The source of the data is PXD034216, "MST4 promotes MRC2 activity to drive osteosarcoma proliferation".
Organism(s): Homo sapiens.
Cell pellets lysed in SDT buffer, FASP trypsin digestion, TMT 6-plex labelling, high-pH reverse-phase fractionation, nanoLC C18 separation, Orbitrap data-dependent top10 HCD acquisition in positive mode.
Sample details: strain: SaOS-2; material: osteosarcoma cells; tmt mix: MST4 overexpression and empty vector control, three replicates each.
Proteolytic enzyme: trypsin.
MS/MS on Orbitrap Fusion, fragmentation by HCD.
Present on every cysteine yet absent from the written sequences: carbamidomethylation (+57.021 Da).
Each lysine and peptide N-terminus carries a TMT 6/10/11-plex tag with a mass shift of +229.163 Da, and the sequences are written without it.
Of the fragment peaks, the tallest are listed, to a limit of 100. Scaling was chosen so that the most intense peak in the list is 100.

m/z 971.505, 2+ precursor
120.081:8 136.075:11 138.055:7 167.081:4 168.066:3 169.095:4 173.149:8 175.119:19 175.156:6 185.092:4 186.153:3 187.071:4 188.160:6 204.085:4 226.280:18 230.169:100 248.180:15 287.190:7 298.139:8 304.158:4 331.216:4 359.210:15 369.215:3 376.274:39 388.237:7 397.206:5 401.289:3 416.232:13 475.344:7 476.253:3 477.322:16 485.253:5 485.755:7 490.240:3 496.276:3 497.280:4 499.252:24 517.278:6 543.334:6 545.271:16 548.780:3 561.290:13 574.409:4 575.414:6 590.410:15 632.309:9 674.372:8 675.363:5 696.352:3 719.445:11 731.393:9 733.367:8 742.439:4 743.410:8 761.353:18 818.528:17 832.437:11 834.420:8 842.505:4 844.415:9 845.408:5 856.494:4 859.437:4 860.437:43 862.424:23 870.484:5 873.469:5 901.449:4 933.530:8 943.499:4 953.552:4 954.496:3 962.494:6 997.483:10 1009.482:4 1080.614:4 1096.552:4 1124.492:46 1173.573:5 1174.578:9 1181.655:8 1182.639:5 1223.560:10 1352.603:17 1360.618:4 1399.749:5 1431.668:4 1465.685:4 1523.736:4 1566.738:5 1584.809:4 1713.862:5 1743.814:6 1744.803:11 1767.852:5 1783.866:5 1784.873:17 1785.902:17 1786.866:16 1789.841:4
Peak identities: 376.274 [y1], 477.322 [y2], 590.410 [y3], 719.445 [y4], 818.528 [y5], 933.530 [y6], 1080.614 [y7], 1181.655 [y8], 287.190 [b1], 416.232 [b2], 545.271 [b3], 632.309 [b4], 761.353 [b5], 1009.482 [b7], 1124.492 [b8], 1223.560 [b9], 1352.603 [b10], 1465.685 [b11], 1566.738 [b12], 388.237 [a2], 517.278 [a3], 962.494 [precursor-H2O²⁺], 120.081 [imm F], 230.169 [tag ion]
Possible sequences:
1) GEESETFDVELTK 0.99
Molecular formula: C79[13C]8H138N16[15N]2O31
Share of listed intensity explained: 41%
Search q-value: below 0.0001
Source protein: Multiple PDZ domain protein (MPDZ, O75970)
Species: Homo sapiens
Measured neutral mass: 1940.995 Da
Order not shown by the fragments: none